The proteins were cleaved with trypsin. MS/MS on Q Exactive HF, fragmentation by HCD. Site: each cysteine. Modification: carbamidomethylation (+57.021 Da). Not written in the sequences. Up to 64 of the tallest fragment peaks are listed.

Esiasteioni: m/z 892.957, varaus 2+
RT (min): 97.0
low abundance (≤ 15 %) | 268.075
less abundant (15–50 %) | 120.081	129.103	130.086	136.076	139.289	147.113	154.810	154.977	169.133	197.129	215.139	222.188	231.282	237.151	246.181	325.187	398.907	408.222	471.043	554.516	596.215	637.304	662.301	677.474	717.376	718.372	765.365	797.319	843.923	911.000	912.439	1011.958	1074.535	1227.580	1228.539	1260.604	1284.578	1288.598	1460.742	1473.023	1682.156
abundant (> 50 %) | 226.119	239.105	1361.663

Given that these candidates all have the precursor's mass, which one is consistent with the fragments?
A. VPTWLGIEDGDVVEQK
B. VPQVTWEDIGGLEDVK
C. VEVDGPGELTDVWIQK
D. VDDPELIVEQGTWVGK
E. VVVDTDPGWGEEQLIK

It's B: VPQVTWEDIGGLEDVK.

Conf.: very high
Peak identities:
m/z 129.103: y1-H2O
m/z 130.086: y1-NH3
m/z 147.113: y1
m/z 169.133: a2
m/z 197.129: b2
m/z 246.181: y2
m/z 325.187: b3
m/z 717.376: y7
m/z 1074.535: y10
m/z 1260.604: y11
m/z 1361.663: y12
m/z 1460.742: y13